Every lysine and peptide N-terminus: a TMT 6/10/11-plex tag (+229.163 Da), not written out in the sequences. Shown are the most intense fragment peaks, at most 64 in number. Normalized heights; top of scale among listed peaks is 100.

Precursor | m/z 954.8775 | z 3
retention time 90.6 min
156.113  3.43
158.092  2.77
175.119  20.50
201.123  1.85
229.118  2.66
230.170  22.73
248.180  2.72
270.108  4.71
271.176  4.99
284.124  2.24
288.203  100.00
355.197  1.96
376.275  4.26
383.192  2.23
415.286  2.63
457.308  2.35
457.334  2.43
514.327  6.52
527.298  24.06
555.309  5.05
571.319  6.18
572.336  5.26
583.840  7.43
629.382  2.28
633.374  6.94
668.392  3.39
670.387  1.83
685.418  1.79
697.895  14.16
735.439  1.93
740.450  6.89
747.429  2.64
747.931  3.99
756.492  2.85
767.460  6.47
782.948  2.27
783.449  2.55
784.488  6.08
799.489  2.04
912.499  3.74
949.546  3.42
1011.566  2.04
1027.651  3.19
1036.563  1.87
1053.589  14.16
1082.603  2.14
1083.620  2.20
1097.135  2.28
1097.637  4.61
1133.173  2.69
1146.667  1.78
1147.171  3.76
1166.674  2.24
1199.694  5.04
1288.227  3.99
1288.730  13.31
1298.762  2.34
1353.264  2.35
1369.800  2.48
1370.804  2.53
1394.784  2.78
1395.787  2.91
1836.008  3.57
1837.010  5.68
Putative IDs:
- ARDIVPGDIVEVAVGDKVPADIR [about even]
- ARDIVPGDIVEVAVGDKVPADLR [less likely]
These differ only by I and L, which have the same mass.
Precursor neutral mass: 2861.611 Da
Fragment annotation (best match):
175.119 → y1 +R
288.203 → y2 +I
571.319 → y5 +PAD
670.387 → y6 +V
1027.651 → y7 +K
514.327 → y7^2
1199.694 → y9 +GD
1298.762 → y10 +V
1369.800 → y11 +A
457.308 → b2 +AR
572.336 → b3 +D
685.418 → b4 +I
784.488 → b5 +V
1053.589 → b8 +PGD
527.298 → b8^2
1166.674 → b9 +I
583.840 → b9^2
633.374 → b10^2 +V
1394.784 → b11 +E
697.895 → b11^2
747.429 → b12^2 +V
782.948 → b13^2 +A
1836.008 → b16 +VGD
1097.135 → b17^2 +K
1146.667 → b18^2 +V
1288.227 → b21^2 +PAD
158.092 → y1-NH3
271.176 → y2-NH3
555.309 → b3-NH3
668.392 → b4-NH3
767.460 → b5-NH3
1036.563 → b8-NH3
756.492 → a5
201.123 → int(DI-CO)
229.118 → int(DI)
270.108 → int(PGD)
284.124 → int(PAD)
383.192 → int(PGDI)
457.334 → int(KV)
629.382 → int(VGDK)
230.170 → intact tag
747.931 → b12^2 iso1
783.449 → b13^2 iso1
1097.637 → b17^2 iso1
1147.171 → b18^2 iso1
1370.804 → y11 iso1
1395.787 → b11 iso1
1837.010 → b16 iso1

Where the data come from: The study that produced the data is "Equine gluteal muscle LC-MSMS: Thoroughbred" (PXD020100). Organism of origin: Equus caballus. Conditions of this sample: strain: Thoroughbred; material: gluteus medius muscle; mixed groups: 5 RER-susceptible and 5 control horses in one TMT11 multiplex. Enzyme used for proteolysis: trypsin. The spectra were recorded on Q Exactive HF.